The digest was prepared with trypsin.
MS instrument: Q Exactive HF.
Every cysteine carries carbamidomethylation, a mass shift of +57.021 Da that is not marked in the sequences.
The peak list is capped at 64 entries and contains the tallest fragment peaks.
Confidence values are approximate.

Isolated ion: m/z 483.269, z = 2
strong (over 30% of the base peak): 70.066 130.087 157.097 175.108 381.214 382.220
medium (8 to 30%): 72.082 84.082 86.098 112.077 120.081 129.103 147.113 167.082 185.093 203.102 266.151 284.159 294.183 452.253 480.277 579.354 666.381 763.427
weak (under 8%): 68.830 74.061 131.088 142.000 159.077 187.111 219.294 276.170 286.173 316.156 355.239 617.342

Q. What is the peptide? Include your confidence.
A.
1. TTPSVVSFK	firm

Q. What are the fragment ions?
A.
70.066: Imm-P
72.082: Imm-V
74.061: a1
84.082: Imm-K-NH3
120.081: Imm-F
129.103: y1-H2O
130.087: y1-NH3
147.113: y1
175.108: a2
185.093: b2-H2O
203.102: b2
266.151: internal-PSV-H2O
276.170: y2-H2O
284.159: internal-PSV
294.183: y2
381.214: y3
382.220: y7^2+
480.277: y4
579.354: y5
666.381: y6
763.427: y7

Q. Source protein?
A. Chaperone protein DnaK (dnaK, Q04LY0, Streptococcus pneumoniae), residues 35 to 43.

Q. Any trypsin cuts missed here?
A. It has none.